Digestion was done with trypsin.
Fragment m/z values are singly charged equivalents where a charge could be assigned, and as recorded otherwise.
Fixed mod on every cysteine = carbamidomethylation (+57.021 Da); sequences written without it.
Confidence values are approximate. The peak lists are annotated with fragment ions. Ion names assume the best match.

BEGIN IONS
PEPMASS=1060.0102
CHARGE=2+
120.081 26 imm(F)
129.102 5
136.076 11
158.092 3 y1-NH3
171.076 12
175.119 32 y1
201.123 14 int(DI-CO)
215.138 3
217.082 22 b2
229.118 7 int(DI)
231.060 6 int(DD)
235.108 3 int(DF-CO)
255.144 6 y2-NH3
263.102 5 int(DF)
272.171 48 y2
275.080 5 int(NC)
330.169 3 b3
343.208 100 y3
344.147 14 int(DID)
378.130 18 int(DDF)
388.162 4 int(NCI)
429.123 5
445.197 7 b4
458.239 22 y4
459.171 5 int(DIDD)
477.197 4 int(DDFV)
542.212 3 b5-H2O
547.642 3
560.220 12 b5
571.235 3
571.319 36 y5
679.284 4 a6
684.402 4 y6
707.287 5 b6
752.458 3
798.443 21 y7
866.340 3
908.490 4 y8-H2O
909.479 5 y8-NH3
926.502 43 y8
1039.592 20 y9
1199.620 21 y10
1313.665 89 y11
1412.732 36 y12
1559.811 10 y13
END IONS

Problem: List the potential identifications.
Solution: TDIDDFVNCIQNILDAPR [99%]

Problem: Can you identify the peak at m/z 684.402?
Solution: What appears at m/z 684.402 is y6, namely the last 6 residues (ILDAPR), charge 1+.

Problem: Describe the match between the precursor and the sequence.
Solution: Against the calculated m/z of 1060.0099, the error is +0.3 ppm.

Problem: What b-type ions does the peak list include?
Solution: b2, b3, b4, b5 and b6.